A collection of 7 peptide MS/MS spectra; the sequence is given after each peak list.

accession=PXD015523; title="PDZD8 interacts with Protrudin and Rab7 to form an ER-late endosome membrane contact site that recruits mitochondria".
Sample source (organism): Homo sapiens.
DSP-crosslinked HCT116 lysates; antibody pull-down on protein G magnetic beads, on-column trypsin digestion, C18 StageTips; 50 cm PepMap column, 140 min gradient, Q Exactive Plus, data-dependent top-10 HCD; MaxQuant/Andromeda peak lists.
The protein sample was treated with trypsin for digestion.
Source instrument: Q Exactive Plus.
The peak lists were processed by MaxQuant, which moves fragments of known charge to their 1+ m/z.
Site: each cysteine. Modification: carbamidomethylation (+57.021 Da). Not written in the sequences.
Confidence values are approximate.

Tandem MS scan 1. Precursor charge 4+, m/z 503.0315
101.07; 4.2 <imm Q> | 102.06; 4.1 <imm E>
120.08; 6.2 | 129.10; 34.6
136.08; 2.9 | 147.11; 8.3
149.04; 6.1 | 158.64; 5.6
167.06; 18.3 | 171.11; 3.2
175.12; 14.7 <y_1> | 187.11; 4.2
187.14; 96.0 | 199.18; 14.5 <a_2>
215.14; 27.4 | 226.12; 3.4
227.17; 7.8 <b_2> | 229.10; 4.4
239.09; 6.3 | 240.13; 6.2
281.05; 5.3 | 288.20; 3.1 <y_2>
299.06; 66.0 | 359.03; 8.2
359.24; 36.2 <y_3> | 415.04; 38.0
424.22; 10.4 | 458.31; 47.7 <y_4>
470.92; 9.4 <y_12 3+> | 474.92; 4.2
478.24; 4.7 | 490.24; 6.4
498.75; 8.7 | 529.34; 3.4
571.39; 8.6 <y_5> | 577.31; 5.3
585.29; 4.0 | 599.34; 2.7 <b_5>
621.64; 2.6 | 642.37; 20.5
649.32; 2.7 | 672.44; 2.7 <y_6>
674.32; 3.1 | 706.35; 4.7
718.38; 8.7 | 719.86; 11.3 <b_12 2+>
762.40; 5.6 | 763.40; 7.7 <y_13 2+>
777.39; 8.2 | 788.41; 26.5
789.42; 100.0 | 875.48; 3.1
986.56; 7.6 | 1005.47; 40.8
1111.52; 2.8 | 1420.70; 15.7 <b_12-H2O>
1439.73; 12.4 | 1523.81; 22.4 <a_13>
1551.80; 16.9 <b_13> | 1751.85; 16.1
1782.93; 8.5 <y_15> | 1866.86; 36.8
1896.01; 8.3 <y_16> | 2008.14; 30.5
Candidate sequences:
- LLEKDTHEKQDTLVALR, 99%
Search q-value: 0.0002; Precursor neutral mass: 2008.097 Da

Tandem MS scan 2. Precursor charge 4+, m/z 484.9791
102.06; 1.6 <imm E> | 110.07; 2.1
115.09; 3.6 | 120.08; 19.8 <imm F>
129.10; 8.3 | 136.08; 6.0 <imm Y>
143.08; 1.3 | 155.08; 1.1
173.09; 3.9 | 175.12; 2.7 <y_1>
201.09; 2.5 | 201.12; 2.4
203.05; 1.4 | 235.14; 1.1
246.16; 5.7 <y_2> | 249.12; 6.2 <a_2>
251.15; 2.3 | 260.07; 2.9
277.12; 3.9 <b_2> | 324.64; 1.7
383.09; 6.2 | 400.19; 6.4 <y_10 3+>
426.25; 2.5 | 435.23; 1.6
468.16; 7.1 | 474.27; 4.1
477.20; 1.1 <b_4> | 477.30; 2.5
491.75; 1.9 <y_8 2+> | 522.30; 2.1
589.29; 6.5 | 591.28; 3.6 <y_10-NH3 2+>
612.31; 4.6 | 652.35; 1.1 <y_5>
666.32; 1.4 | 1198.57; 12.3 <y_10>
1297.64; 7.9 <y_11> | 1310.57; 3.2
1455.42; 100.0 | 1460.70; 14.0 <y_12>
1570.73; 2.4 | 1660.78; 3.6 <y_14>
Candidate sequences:
- FEAEYVTDKSDKYDAR, 99%
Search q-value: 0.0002; Precursor neutral mass: 1935.887 Da

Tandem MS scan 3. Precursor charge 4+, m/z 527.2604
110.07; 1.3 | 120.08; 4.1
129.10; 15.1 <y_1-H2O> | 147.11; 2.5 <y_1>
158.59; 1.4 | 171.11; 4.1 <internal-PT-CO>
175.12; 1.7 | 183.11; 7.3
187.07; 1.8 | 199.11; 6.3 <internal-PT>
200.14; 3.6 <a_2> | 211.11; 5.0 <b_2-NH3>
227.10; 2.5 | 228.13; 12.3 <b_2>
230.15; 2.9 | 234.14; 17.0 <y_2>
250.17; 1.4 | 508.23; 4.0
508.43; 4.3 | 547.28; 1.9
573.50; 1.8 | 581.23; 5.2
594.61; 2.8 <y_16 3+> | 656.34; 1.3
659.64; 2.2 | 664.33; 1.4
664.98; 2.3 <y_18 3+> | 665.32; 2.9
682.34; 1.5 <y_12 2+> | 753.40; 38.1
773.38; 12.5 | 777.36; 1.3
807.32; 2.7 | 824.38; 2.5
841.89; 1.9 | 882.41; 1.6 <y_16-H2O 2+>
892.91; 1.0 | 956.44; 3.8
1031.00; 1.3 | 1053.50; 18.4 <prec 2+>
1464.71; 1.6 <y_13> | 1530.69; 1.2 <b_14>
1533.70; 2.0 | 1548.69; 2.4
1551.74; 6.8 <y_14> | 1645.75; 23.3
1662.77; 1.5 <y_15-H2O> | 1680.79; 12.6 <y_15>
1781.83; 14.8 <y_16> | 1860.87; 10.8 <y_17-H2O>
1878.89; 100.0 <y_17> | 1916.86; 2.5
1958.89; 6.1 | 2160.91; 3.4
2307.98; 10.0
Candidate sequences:
- INPTESTSKAEENEKVDSK, 99%
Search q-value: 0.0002; Precursor neutral mass: 2105.012 Da

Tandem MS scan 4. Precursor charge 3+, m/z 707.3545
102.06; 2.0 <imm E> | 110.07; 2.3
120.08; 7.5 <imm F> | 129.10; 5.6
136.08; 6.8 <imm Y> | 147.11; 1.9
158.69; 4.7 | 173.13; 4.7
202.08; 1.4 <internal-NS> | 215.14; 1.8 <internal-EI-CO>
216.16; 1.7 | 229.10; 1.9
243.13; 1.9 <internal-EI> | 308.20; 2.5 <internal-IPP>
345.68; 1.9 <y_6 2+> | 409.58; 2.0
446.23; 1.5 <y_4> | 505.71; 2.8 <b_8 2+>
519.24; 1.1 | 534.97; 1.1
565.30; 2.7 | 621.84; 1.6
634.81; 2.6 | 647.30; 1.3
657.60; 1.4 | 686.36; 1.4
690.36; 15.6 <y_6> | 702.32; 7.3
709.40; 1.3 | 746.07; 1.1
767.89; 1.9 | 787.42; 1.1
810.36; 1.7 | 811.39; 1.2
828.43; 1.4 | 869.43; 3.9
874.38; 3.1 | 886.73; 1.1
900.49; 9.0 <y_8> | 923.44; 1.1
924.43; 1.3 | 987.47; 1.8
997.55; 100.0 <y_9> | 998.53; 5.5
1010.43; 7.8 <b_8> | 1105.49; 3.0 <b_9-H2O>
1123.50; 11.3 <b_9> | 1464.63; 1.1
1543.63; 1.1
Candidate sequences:
- YCDKINSEIPPLPFPSSR, 90%
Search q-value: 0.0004; Precursor neutral mass: 2119.042 Da

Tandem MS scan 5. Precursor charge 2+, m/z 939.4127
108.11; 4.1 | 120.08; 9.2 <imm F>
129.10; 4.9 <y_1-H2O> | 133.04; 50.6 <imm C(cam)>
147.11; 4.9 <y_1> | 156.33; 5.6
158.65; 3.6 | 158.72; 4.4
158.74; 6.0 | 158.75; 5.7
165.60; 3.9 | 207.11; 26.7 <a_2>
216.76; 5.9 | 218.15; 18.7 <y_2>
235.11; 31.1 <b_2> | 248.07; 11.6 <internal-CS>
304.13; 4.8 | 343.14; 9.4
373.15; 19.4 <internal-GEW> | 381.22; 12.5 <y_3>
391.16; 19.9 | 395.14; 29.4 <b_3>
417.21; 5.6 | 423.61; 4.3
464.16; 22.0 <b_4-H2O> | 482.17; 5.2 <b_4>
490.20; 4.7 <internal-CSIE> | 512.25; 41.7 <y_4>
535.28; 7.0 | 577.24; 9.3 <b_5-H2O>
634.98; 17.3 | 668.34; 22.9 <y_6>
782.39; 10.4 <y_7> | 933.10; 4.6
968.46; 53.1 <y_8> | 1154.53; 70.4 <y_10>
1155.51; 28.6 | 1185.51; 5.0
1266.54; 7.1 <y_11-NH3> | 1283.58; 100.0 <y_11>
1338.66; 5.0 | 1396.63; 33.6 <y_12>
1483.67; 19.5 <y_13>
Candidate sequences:
- SFCSIEGEWNGVMYAK, 99%
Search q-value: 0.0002; Precursor neutral mass: 1876.811 Da

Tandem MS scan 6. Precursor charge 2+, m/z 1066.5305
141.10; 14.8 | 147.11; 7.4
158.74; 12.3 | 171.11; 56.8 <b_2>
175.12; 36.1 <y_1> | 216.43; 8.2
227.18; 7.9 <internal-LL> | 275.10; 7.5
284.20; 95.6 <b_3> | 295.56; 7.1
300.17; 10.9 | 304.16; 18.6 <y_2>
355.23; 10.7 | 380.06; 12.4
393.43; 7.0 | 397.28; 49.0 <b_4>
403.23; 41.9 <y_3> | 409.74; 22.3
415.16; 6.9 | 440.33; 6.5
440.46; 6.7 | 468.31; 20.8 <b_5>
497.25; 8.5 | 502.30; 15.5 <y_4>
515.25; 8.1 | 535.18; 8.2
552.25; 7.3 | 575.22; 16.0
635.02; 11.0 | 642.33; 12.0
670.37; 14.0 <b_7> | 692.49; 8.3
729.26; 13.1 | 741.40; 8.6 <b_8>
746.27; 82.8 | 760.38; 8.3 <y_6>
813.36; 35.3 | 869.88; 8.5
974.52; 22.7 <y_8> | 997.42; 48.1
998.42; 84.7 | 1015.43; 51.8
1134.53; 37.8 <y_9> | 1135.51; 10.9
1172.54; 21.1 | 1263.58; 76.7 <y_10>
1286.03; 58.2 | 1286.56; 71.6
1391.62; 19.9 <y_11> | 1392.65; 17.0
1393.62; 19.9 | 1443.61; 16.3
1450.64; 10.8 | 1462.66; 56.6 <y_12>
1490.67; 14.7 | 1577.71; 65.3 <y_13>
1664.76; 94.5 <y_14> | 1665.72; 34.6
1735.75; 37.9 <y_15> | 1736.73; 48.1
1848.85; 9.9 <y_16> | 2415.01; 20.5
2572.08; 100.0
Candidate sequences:
- AVLLASDAQECTLEEVVER, 99%
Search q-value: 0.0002; Precursor neutral mass: 2131.046 Da

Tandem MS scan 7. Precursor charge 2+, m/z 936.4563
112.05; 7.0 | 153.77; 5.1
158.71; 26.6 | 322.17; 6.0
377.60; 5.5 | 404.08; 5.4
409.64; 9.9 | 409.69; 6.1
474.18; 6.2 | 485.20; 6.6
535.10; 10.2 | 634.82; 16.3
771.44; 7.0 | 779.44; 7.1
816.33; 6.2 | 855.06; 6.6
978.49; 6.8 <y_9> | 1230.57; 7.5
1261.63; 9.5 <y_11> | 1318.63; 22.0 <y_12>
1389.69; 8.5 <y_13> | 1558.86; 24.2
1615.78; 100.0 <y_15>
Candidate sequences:
- AGQPEAGPWSCSGVILSR, 90%
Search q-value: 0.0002; Precursor neutral mass: 1870.898 Da